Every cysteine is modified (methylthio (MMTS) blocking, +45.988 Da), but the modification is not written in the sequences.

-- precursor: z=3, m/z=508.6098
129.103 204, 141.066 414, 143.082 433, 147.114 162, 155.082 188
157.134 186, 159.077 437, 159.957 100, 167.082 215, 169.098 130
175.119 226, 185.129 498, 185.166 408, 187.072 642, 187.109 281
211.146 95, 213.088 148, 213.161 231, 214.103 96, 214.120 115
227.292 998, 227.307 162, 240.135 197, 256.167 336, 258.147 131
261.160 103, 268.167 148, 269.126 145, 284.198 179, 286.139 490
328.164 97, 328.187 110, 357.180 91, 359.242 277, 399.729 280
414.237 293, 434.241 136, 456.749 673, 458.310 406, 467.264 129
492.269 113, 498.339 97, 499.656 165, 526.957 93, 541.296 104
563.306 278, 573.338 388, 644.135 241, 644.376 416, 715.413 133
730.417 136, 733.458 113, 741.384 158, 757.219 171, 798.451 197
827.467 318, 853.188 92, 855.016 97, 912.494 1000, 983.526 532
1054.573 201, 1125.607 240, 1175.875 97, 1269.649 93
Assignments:
- 175.119: y1 +R
- 359.242: y3 +AL
- 458.310: y4 +V
- 573.338: y5 +D
- 644.376: y6 +A
- 715.413: y7 +A
- 798.451: y8 +T(-h2o)
- 399.729: y8++
- 912.494: y9 +N
- 456.749: y9++
- 983.526: y10 +A
- 492.269: y10++
- 1054.573: y11 +A
- 1125.607: y12 +A
- 563.306: y12++
- 187.072: b2 +AD
- 286.139: b3 +V
- 541.296: b6 +IAA
- 159.077: a2
- 258.147: a3
- 143.082: internal AA
- 155.082: internal T(-h2o)A
- 157.134: internal IA-CO
- 185.129: internal IA
- 185.166: internal VI-CO
- 213.161: internal VI
- 214.120: internal AAA
- 256.167: internal IAA
- 269.126: internal ANT(-h2o)
- 284.198: internal VIA
- 328.164: internal AAAN
- 328.187: internal DVI
- 357.180: internal AADV
First choice: ADVIAAANT(-h2o)AADVALR
ID confidence: 0.90
Modifications: dehydration on T9
Molecular formula: C65H110N20O22
Calculated mass: 1522.8104 Da
Precursor mass error: -1.8 ppm
From protein: ERBB-3 BINDING PROTEIN 1 (EBP1, Q96327)
Organism: Arabidopsis thaliana
Measured neutral mass: 1522.808 Da
Order not shown by the fragments: A1-D2, A14-L15

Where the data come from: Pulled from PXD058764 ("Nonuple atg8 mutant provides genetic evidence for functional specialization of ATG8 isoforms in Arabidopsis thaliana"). The sample comes from Arabidopsis thaliana. Sample details: strain: Col-0; material: seedlings, 7-day-old; extract: streptavidin pull-down of biotinylated proteins, on-bead trypsin digest. Digestion was done with trypsin. Fragmentation by HCD; spectra measured on Orbitrap Exploris 480.